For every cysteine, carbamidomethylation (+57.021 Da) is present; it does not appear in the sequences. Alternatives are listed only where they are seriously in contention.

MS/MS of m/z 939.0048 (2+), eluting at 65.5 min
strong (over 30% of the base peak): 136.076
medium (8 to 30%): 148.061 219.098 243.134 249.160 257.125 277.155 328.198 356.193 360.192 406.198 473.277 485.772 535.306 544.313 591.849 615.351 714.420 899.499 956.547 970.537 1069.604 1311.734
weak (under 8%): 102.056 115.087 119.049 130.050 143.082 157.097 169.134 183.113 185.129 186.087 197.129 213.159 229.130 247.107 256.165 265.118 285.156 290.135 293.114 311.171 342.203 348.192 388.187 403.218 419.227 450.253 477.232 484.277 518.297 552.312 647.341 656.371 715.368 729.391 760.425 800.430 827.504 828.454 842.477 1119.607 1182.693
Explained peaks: y1 +E (148.06); y2 +A (219.10); y3 +A (290.14); y4 +L (403.22); b2 +VG (157.10); b4 +AG (285.16); b5 +A (356.19); b7 +PV (552.31); b9 +YL (828.45); b10 +A (899.50); b11 +A (970.54); b12 +V (1069.60); b13 +L (1182.69); b14 +E (1311.73); y1-H2O (130.05); a5 (328.20); int. AA-CO (115.09); int. AA (143.08); int. PV-CO (169.13); int. LA (185.13); int. GAG (186.09); int. PV (197.13); int. VL (213.16); int. LE (243.13); int. YL-CO (249.16); int. LAA (256.17); int. GAGA (257.13); int. EY-CO (265.12); int. YL (277.16); int. EY (293.11); int. VLE (342.20); int. YLA (348.19); int. PVY (360.19); int. LEY-H2O (388.19); int. LEY (406.20); int. YLAA (419.23); int. PVYL (473.28); int. EYLA (477.23); int. PVYLA (544.31); int. PVYLAA (615.35); E immonium (102.06); Y immonium (136.08)
ID: VGAGAPVYLAAVLEYLAAE [99%]
Mods: none
Error: -1.7 ppm
Bond coverage: 14 of 18
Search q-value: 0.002
Neutral mass: 1875.995 Da
Termini: one end was not made by the enzyme

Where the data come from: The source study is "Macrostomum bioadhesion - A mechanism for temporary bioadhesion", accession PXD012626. Sample: Macrostomum lignano. Sample details: strain: DV1. Protease used: trypsin. Peptides were fragmented with HCD and the spectra were recorded on Q Exactive.